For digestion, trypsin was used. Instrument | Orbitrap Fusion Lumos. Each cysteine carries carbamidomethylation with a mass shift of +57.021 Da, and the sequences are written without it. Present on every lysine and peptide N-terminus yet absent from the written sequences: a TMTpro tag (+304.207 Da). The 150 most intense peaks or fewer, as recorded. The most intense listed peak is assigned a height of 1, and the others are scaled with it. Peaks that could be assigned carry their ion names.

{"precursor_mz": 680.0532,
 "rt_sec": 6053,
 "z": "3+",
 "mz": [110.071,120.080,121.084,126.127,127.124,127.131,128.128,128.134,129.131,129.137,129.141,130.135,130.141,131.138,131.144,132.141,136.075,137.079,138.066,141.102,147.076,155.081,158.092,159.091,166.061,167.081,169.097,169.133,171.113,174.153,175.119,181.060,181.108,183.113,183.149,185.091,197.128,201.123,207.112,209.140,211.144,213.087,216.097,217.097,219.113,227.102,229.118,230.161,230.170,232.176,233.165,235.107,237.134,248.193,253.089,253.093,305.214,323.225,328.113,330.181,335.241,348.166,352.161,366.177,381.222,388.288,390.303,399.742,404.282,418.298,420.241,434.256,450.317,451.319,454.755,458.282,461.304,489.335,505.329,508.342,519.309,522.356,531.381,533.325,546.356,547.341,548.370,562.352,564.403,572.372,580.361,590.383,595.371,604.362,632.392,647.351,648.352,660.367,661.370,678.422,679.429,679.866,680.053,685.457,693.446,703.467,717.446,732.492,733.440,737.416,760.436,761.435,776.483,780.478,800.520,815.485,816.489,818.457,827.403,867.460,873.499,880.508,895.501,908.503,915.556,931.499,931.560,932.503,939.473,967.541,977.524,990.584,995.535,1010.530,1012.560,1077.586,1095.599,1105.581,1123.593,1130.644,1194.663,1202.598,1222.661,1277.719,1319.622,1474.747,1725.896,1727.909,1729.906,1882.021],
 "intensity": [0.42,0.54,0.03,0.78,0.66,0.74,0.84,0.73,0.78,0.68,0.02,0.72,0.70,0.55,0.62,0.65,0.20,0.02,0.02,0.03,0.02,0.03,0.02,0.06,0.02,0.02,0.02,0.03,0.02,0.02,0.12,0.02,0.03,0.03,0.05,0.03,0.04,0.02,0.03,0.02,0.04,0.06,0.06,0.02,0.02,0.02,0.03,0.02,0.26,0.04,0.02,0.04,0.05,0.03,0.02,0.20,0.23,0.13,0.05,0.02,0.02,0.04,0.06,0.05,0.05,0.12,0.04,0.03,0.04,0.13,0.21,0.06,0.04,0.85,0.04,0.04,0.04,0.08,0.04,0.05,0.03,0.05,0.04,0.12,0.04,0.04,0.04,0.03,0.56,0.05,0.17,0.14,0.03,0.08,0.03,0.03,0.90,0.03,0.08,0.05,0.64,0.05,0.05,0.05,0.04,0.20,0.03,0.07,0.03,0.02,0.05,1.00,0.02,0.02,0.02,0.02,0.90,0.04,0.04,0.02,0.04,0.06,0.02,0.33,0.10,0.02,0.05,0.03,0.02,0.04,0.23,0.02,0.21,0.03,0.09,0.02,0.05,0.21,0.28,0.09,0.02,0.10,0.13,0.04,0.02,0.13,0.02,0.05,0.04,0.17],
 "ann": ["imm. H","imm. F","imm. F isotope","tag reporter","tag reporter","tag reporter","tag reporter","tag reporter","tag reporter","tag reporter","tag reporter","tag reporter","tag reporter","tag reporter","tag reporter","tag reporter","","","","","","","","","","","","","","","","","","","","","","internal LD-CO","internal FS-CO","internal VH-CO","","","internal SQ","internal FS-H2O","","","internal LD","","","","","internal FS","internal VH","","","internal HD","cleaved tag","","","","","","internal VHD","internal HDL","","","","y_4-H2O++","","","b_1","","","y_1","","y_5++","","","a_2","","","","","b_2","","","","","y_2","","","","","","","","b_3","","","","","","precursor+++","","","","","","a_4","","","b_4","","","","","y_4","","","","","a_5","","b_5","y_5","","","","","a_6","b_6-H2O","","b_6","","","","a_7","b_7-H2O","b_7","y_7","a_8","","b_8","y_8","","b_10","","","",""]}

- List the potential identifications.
  #1 DLDLFSQVHDLK: 99%

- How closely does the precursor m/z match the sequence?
  m/z (calc) = 680.0537; error = -0.7 ppm.